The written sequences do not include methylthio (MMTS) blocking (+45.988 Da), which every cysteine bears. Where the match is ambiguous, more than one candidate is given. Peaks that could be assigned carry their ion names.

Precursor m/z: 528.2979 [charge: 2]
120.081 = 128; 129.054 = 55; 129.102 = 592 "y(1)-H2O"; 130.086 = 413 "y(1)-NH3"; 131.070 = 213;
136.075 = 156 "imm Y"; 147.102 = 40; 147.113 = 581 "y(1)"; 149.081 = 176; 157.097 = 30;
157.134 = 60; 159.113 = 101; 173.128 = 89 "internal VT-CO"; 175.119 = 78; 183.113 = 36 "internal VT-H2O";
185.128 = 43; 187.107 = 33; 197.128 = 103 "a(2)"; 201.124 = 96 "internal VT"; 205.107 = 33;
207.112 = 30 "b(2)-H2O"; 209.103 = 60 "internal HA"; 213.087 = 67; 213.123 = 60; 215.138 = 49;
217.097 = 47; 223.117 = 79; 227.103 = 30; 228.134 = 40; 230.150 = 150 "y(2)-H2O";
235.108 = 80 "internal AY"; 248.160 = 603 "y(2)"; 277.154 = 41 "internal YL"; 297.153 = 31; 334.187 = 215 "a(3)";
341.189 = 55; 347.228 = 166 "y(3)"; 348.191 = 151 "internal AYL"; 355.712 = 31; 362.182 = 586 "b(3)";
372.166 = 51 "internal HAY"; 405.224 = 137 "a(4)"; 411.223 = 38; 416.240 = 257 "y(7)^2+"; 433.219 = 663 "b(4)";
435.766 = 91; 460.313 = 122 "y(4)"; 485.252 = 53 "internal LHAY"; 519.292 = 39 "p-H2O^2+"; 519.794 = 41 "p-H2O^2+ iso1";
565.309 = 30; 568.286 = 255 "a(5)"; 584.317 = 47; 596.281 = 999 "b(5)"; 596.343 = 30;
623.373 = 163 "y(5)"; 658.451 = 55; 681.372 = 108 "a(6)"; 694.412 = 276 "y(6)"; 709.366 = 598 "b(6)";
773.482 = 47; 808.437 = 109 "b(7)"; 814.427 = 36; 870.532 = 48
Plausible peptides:
  [Gln->pyro-Glu]-QLHAYLVTK, 0.99
Modifications: cyclisation to pyroglutamate on the N-terminus | Elemental formula: C50H78N12O13 | Monoisotopic mass: 1054.5811 Da | Bonds covered: 7 of 8 | From protein: Nucleolar protein 56 (AXG93_2415s1090, A0A176VUP9) | Location: 327-335 | Species: Marchantia polymorpha | Neutral mass: 1054.581 Da | Residues whose order the peaks leave open: Q1-L2

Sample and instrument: The specimen is from Marchantia polymorpha. Digest: trypsin. Acquired on Orbitrap Exploris 480 with HCD.